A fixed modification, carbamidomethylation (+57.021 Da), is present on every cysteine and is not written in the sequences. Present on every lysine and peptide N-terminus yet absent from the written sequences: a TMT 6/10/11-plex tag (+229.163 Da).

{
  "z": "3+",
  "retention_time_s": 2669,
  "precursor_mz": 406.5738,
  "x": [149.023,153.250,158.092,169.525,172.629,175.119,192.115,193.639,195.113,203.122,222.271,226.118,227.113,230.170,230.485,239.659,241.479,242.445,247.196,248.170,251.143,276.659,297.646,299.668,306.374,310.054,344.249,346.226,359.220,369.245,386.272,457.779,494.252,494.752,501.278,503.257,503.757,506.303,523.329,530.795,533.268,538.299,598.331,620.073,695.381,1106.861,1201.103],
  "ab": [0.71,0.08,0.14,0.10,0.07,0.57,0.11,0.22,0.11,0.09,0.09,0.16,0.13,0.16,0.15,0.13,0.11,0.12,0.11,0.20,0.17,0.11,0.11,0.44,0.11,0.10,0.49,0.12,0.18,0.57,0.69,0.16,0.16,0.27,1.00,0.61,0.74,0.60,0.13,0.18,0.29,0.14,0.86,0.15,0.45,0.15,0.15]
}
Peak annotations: 158.092 -> y(1)-17 | 175.119 -> y(1) | 193.639 -> b(1)^2+ | 195.113 -> int PP | 226.118 -> int PQ | 230.170 -> whole tag | 251.143 -> y(4)^2+ | 299.668 -> y(5)^2+ | 359.220 -> b(4)^2+ | 386.272 -> b(1) | 501.278 -> y(4) | 506.303 -> b(2)-17 | 523.329 -> b(2) | 598.331 -> y(5) | 695.381 -> y(6)
Peptide: RHPPPQTR
Certainty: 0.99
Modified residues: only the fixed ones; Precursor mass error: +0.3 ppm; Matched intensity: 46%; Bond coverage: 5 of 7; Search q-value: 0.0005; Protein: DIS3-like exonuclease 2 (DIS3L2, Q8IYB7); Position in protein: 609-616; Residues the ladder does not order: P5-T7

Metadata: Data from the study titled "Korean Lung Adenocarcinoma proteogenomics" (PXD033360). Origin (species): Homo sapiens. Recorded for this sample: material: lung tissue; clinical group: never-smoker lung adenocarcinoma without EGFR or ALK alteration; extract: tryptic peptides, high-pH reversed-phase fraction, global proteome; fraction: 1. Digestion enzyme: trypsin. Instrument = Q Exactive; fragmentation = HCD.